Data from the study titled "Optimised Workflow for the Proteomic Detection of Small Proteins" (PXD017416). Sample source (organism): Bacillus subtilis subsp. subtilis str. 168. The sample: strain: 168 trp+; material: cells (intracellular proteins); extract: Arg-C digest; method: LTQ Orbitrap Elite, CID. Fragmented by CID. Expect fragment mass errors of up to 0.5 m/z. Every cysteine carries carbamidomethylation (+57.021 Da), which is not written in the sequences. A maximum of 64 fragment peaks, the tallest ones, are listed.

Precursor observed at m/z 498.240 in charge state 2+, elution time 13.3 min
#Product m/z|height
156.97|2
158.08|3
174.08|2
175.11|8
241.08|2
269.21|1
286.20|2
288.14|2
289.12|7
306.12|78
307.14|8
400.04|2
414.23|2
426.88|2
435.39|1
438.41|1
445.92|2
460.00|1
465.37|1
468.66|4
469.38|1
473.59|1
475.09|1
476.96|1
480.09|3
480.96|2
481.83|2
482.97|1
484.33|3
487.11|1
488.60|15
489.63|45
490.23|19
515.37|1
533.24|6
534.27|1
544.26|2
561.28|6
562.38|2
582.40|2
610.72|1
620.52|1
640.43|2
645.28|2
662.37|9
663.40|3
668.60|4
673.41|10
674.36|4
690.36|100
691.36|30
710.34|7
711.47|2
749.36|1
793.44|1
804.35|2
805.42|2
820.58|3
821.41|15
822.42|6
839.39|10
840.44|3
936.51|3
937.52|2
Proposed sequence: REQFEMR - almost certain
Modifications: none | Formula: C41H66N14O13S | Calculated mass: 994.4654 Da | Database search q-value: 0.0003 | Observed mass: 994.465 Da | Stretches of unproven order: none
Labelled peaks: 158.08: y1-NH3, 175.11: y1, 289.12: y2-NH3, 306.12: y2, 489.63: p-H2O++, 533.24: a4, 561.28: b4, 562.38: b4 isotope, 582.40: y4, 662.37: a5, 673.41: b5-NH3, 674.36: b5-NH3 isotope, 690.36: b5, 691.36: b5 isotope, 710.34: y5, 711.47: y5 isotope, 821.41: b6, 839.39: y6, 840.44: y6 isotope